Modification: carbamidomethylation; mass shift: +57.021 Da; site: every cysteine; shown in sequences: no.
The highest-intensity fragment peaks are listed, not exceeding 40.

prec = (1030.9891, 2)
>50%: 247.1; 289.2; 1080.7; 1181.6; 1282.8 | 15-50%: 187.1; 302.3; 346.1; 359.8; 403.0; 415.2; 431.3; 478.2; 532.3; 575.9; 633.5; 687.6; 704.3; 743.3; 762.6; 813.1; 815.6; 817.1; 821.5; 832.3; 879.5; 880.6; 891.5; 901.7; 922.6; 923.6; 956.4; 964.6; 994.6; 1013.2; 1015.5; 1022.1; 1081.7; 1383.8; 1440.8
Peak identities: 247.1: b2; 289.2: y3; 346.1: b3; 415.2: b4-H2O; 431.3: y5; 532.3: y6; 633.5: y7; 821.5: y9; 922.6: y10; 923.6: y10 M+1; 1022.1: parent-H2O(2+); 1080.7: y12; 1081.7: y12 M+1; 1181.6: y13; 1282.8: y14; 1383.8: y15; 1440.8: y16
Sequence: MDVSSTGTTTGTTSTTTAAAAK (0.99)
Modified residues: none; Formula: C81H141N23O37S; Theoretical neutral mass: 2059.9579 Da; Backbone bonds with an ion: 13 of 21; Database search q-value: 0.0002; Source protein: Basal-body rod modification protein FlgD (flgD, A0A1S1P4W2); Position in protein: 1-22; Organism: Methylorubrum extorquens; Order not fixed by the main ion series: M1-D2, S4-T6, G11-T12, S14-T15, A20-K22

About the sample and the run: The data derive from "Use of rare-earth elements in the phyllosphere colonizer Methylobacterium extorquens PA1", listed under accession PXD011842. The sample is from Methylorubrum extorquens PA1. Conditions of this sample: strain: PA1; material: bacterial cells. Protease used: trypsin. The spectra come from Orbitrap Fusion, and fragmentation was by HCD. The fragment scans are low resolution (about ±0.5 m/z).